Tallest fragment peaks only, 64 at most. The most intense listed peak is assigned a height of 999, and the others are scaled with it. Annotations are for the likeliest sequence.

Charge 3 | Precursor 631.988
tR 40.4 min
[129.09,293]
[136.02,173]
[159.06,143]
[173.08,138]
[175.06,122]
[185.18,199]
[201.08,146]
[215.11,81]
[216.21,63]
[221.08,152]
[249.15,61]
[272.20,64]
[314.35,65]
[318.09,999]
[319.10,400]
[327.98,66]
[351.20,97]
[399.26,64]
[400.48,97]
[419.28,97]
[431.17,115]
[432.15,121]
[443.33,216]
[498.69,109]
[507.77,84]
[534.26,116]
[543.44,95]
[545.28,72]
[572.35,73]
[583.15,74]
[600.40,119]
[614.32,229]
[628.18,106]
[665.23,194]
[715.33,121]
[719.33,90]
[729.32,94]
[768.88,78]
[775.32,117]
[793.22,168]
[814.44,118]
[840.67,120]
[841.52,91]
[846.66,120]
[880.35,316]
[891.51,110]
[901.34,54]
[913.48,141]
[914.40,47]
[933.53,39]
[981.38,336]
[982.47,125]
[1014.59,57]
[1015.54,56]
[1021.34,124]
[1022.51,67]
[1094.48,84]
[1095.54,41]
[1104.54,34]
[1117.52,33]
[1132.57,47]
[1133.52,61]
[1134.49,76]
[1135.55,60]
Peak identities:
* 129.09 = a1
* 175.06 = y1
* 201.08 = b3(2+) or y3-18(2+)
* 272.20 = b2
* 419.28 = y3
* 498.69 = b9-18(2+)
* 507.77 = b9(2+)
* 534.26 = y4
* 583.15 = y10(2+)
* 628.18 = b5
* 665.23 = y5
* 729.32 = b6
* 775.32 = y6-18
* 793.22 = y6
* 880.35 = y7
* 913.48 = b8
* 914.40 = b8 isotope
* 981.38 = y8
* 982.47 = y8 isotope
* 1014.59 = b9
* 1094.48 = y9
* 1095.54 = y9 isotope
Possible sequences: {"RDKEVTALTSQMDMLR": "high, 99%"}
PTMs: none
Calculated mass: 1892.9448 Da
Explained intensity: 35%
Bonds covered: 11 of 15
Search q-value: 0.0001
Measured neutral mass: 1892.942 Da

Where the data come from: Sampled organism(s): Mus musculus. Experimental condition: strain: Swiss; material: brain synaptic membrane fraction; time: postnatal day 15; extract: co-immunoprecipitation, on-bead tryptic digest. Proteolysis was carried out with trypsin. Fragmentation was carried out by HCD, with Orbitrap Fusion as the instrument. Fragment tolerance: 0.5 m/z.